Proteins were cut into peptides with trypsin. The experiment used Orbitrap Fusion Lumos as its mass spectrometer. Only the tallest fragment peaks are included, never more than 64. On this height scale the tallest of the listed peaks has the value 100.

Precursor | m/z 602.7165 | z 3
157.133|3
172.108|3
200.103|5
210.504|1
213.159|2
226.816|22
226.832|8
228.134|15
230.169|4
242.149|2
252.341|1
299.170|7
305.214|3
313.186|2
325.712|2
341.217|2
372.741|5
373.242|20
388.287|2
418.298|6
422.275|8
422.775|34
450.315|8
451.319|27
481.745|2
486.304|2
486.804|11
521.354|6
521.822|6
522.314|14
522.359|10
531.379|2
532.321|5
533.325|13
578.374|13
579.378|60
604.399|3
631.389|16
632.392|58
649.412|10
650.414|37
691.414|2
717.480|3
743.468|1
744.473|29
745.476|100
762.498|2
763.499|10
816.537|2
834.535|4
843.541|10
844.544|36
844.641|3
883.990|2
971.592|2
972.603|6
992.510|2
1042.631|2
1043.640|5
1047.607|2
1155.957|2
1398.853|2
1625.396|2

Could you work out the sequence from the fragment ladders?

The precursor's neutral mass is 1805.128 Da, given m/z 602.7165 and charge 3+.

Take water plus a proton (19.018) as the start and read the y series from the C-terminus:
y1 451.319: +432.301 = K(+304.21)
y2 522.359: +71.040 = A
y3 579.378: +57.019 = G
y4 650.414: +71.036 = A
y5 763.499: +113.085 = L/I
y6 834.535: +71.036 = A
Going from the last y ion to the whole peptide (MH+): 971.60 = a stretch that the mass alone does not identify

The b ladder begins at 1.007 (a proton) and is read from the N-terminus:
b1 418.298: +417.291 = L/I with the terminal +304.21
b2 533.325: +115.027 = D
b3 632.392: +99.067 = V
b4 745.476: +113.084 = L/I
b5 844.544: +99.068 = V
b6 972.603: +128.059 = Q
b7 1043.640: +71.037 = A

We match the spectrum to (tmtpro)-IDVIVQALAGAK(tmtpro), calculated mass 1805.127 Da. The steps do not tell L from I, so the letters chosen there are not shown by the ladders.

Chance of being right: 99%
Explained peaks:
m/z 172.108: int QA-CO
m/z 200.103: int QA
m/z 213.159: int VI
m/z 228.134: int VQ
m/z 242.149: int LAG
m/z 299.170: int VQA
m/z 305.214: intact tag
m/z 313.186: int QAL
m/z 325.712: y4++
m/z 341.217: int IVQ
m/z 418.298: b1
m/z 451.319: y1
m/z 522.359: y2
m/z 533.325: b2
m/z 579.378: y3
m/z 604.399: a3
m/z 632.392: b3
m/z 650.414: y4
m/z 717.480: a4
m/z 745.476: b4
m/z 763.499: y5
m/z 834.535: y6
m/z 844.544: b5
m/z 972.603: b6
m/z 1043.640: b7